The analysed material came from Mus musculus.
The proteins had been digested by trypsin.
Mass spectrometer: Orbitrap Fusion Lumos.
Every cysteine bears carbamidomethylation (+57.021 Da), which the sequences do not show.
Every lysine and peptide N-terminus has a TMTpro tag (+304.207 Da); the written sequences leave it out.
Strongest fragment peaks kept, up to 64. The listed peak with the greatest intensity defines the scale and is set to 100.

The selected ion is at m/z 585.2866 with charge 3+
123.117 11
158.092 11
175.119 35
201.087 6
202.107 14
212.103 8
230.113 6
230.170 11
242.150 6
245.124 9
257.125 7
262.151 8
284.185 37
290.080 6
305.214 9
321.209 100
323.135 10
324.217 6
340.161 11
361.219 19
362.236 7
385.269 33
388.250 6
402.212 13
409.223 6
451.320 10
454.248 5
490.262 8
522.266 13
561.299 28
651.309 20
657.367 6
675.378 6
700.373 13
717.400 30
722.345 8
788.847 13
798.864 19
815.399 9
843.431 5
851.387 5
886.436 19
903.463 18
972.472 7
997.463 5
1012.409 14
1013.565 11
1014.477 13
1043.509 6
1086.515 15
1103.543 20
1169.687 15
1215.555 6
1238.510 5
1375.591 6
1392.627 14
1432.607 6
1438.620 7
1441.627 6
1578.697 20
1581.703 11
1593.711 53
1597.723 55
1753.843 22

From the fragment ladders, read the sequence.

Precursor record: m/z 585.2866 | charge 3+ | neutral mass 1752.838 Da.

y ladder as read from the C-terminus, with water plus a proton (19.018) as the base:
y1 175.119: +156.101 = R
y2 262.151: +87.032 = S
y3 361.219: +99.068 = V
y4 490.262: +129.043 = E
y5 561.299: +71.037 = A
y6 717.400: +156.101 = R
y(n) 903.463: +186.063 = a gap that could be W, or A + D, or E + G
y(n) 1103.543: +200.080 = a gap that could be A + E
y(n) 1392.627: +289.084 = a gap that could be C(+57.02) + E
MH+ minus the last y ion: 361.22 = G with the terminal +304.21

Start at 1.007 (a proton) and follow the b series from the N-terminus:
b1 362.236: +361.229 = G with the terminal +304.21
b2 522.266: +160.030 = C(+57.02)
b3 651.309: +129.043 = E
b4 722.345: +71.036 = A
b5 851.387: +129.042 = E

Combined: GCEAE[gap 186.063]RAEVSR. These steps give only the mass of each gap.

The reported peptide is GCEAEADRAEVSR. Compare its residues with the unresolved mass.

186.063 = AD (calculated 186.064)
Total: 1752.839 Da calculated, 1752.838 Da from the precursor.

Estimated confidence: secure
Fragment annotation: 175.119 (y_1) | 262.151 (y_2) | 361.219 (y_3) | 490.262 (y_4) | 561.299 (y_5) | 717.400 (y_6) | 903.463 (y_8) | 1103.543 (y_10) | 1392.627 (y_12) | 362.236 (b_1) | 522.266 (b_2) | 651.309 (b_3) | 722.345 (b_4) | 851.387 (b_5) | 158.092 (y_1-NH3) | 245.124 (y_2-NH3) | 700.373 (y_6-NH3) | 815.399 (y_7-NH3) | 886.436 (y_8-NH3) | 1086.515 (y_10-NH3) | 1215.555 (y_11-NH3) | 1375.591 (y_12-NH3) | 1753.843 (prec) | 305.214 (whole tag)